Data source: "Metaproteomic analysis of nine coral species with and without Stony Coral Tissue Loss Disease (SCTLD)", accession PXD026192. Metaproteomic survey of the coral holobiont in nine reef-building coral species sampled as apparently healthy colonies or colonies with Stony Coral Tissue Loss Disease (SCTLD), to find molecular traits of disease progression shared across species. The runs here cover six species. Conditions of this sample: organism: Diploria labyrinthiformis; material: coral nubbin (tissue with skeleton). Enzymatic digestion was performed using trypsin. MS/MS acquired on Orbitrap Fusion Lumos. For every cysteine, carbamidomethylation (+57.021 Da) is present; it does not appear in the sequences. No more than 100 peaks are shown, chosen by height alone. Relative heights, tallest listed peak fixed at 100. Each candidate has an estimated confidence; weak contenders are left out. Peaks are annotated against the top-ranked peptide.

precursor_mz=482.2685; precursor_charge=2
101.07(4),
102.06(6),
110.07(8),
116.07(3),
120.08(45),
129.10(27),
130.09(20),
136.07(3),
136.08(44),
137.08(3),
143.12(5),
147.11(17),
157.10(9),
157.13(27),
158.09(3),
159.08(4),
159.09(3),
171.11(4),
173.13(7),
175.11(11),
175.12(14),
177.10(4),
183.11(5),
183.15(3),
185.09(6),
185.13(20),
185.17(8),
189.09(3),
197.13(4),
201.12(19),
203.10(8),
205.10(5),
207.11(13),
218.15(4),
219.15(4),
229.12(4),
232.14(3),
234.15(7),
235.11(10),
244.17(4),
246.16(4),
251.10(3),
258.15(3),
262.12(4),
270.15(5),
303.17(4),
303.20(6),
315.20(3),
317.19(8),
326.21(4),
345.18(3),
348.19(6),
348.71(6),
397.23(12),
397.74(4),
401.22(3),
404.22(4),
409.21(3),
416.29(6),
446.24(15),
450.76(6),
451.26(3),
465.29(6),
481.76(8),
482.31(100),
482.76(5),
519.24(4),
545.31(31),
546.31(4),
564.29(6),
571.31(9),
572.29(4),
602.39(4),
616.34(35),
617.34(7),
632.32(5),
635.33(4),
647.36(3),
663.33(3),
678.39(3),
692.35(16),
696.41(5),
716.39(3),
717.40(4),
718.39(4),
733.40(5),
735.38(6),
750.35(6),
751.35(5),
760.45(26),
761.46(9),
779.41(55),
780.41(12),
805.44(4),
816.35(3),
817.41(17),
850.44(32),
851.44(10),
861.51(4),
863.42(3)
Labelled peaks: 175.12 is y1+ | 246.16 is y2+ | 317.19 is y3+ | 446.24 is y4+ | 545.31 is y5+ | 616.34 is y6+ | 779.41 is y7+ | 850.44 is y8+ | 185.13 is b2+ | 348.19 is b3+ | 158.09 is y1-NH3+ | 401.22 is b4-H2O+ | 157.13 is a2+ | 102.06 is imm(E) | 136.08 is imm(Y) | 137.08 is imm(Y) 13C | 546.31 is y5+ 13C | 617.34 is y6+ 13C | 780.41 is y7+ 13C
Leading candidate: IAYAVEAAR (99%)
PTMs: none
Formula: C43H70N12O13
Calculated monoisotopic mass: 962.5185 Da
Cleavages seen: 8 of 8
Measured neutral mass: 962.522 Da